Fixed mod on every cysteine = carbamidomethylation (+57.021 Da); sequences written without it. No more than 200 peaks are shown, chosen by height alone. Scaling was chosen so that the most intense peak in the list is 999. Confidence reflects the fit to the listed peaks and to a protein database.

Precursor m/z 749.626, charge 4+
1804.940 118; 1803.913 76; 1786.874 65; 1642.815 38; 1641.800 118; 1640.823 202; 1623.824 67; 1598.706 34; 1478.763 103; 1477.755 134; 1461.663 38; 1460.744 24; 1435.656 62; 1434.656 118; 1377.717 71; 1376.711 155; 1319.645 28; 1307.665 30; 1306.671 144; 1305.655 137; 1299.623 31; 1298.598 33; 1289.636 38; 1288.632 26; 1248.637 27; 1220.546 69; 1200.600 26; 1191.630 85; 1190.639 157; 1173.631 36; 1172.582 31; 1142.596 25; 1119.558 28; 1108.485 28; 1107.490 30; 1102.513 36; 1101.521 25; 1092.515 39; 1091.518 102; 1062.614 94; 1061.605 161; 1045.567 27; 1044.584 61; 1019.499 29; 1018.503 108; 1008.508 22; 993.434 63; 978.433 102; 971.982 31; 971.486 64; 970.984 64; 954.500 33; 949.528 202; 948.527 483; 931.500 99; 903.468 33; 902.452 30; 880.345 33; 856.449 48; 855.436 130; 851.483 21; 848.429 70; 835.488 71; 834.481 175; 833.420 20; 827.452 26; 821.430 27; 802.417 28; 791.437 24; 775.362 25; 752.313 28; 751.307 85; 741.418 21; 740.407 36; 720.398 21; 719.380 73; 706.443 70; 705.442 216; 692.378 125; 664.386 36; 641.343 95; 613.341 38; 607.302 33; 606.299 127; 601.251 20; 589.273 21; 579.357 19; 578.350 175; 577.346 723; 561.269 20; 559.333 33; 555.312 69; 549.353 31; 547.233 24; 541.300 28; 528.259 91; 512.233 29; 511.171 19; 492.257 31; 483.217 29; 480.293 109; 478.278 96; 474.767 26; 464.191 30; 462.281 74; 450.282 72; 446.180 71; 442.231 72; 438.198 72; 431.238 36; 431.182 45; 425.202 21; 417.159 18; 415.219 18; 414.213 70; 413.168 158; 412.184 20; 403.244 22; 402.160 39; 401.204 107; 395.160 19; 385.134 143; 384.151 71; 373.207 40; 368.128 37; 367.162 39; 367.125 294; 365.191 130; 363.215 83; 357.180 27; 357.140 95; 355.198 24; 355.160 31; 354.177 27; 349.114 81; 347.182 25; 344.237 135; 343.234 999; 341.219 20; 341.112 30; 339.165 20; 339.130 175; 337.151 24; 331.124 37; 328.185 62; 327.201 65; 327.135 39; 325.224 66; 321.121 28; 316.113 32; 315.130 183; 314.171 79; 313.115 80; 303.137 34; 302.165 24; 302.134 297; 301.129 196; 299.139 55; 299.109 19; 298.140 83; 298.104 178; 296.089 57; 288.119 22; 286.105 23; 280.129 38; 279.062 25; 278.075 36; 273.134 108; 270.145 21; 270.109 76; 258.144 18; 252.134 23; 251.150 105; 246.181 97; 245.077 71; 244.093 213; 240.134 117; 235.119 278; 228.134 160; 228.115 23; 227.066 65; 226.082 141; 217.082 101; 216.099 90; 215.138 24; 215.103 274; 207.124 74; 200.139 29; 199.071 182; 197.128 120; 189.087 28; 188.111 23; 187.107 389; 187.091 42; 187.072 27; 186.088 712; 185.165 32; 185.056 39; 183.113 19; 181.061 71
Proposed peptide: ANESVDVLNLHYYTADELNEKPHPVK
Estimated confidence: firm, 99%
Alternative assignments: none found
Modified residues: none
Formula: C133H203N35O44
Calculated mass: 2994.4723 Da
Explained intensity: 68%
Bonds covered: 17 of 25
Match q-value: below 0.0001
Source protein: Flagellum targeting protein kharon1 (LMXM_36_5850, E9AU20)
Position in protein: 260-285
Protein's organism: Leishmania mexicana
Annotation: 186.088 b2, 187.072 internal AD, 187.091 b2 M+1, 187.107 internal SV, 188.111 internal SV M+1, 189.087 internal ES-CO, 197.128 internal PV, 199.071 internal ES-H2O, 200.139 internal LN-CO, 207.124 internal PH-CO, 215.103 internal VD, 216.099 internal NE-CO, 217.082 internal ES, 226.082 internal NE-H2O, 227.066 internal DE-H2O, 228.134 internal LN, 235.119 internal PH, 240.134 internal EK-H2O, 244.093 internal NE, 245.077 internal DE, 246.181 y2, 251.150 internal LH, 258.144 internal EK, 270.109 internal TAD-H2O, 273.134 internal HY-CO, 288.119 internal TAD, 298.104 b3-NH3, 299.109 b3-NH3 M+1, 299.139 internal YY-CO, 301.129 internal HY, 302.134 internal SVD, 303.137 internal SVD M+1, 313.115 internal NES-H2O, 314.171 internal VDV, 315.130 b3, 316.113 internal ADE, 325.224 y3-H2O, 327.135 internal YY, 327.201 internal VLN, 328.185 internal DVL, 331.124 internal NES, 341.219 internal LNL, 343.234 y3, 344.237 y3 M+1, 355.198 internal EKP, 363.215 internal KPH, 365.191 internal NLH, 384.151 b4-H2O, 385.134 b4-NH3, 401.204 internal SVDV, 402.160 b4, 414.213 internal LHY, 415.219 internal LHY M+1, 417.159 internal TADE, 431.238 internal PHPV, 442.231 internal DVLN, 462.281 y4-H2O, 464.191 internal HYY, 474.767 y8 2+, 478.278 internal LNLH, 480.293 y4, 483.217 b5-H2O, 492.257 internal EKPH, 528.259 internal NLHY, 577.346 y5, 578.350 y5 M+1, 579.357 y5 M+2, 705.442 y6, 706.443 y6 M+1, 834.481 y7, 835.488 y7 M+1, 902.452 y15 2+, 931.500 y8-NH3, 948.527 y8, 949.528 y8 M+1, 970.984 y16 2+, 971.486 y16 2+ M+1, 971.982 y16 2+ M+2, 1018.503 y17-H2O 2+, 1044.584 y9-NH3, 1061.605 y9, 1062.614 y9 M+1, 1173.631 y10-NH3, 1190.639 y10, 1288.632 y11-NH3, 1289.636 y11-NH3 M+1, 1376.711 y12, 1377.717 y12 M+1, 1460.744 y13-NH3, 1477.755 y13, 1478.763 y13 M+1, 1623.824 y14-NH3, 1640.823 y14, 1786.874 y15-NH3, 1803.913 y15

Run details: Origin (species): Leishmania mexicana MHOM/GT/2001/U1103. The study asks how loss of the axonemal protein CFAP44 changes the protein composition of the Leishmania mexicana flagellar axoneme. Flagellar skeletons were purified from CFAP44 knockout promastigotes and the parental Cas9 T7 line and compared by label-free quantitative proteomics. Experimental condition: strain: MHOM/GT/2001/U1103 Cas9 T7; material: flagellar skeletons (axonemes) of promastigotes; genotype: parental (Cas9 T7); extract: detergent- and salt-insoluble flagellar skeleton fraction. Peptides were produced with trypsin as the protease. These are HCD spectra acquired on Q Exactive.